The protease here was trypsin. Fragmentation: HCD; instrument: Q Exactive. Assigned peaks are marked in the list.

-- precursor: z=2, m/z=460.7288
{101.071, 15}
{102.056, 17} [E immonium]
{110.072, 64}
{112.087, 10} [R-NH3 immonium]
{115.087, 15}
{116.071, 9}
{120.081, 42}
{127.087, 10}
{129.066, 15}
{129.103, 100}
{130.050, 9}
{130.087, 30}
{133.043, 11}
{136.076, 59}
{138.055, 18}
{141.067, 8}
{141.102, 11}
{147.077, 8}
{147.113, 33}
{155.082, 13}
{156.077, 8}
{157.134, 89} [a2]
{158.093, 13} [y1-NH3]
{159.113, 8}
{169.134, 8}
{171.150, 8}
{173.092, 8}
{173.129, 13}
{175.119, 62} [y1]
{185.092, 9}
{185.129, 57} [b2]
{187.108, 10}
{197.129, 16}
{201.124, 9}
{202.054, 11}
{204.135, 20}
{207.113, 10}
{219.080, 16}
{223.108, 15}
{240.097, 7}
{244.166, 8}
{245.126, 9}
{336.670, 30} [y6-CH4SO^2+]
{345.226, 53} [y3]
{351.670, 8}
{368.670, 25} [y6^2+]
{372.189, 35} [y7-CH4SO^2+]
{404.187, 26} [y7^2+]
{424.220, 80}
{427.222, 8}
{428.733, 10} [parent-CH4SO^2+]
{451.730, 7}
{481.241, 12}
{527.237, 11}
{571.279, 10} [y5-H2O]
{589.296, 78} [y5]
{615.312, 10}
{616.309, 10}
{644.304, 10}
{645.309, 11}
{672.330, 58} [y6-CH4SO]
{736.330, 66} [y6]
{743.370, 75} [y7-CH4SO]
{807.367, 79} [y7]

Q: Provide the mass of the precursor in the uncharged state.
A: Multiplying (m/z − 1.00728) by 2 gives a neutral mass of 919.443 Da.

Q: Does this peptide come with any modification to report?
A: Yes, record oxidation on M3.

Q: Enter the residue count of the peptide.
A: The peptide is 8 residues long.

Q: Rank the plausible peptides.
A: IAM(ox)EDGLR 98%

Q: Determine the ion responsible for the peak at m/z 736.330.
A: The signal at m/z 736.330 is annotated y6: the last 6 residues (MEDGLR), charge 1+.

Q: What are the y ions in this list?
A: y1, y3, y5, y6 and y7.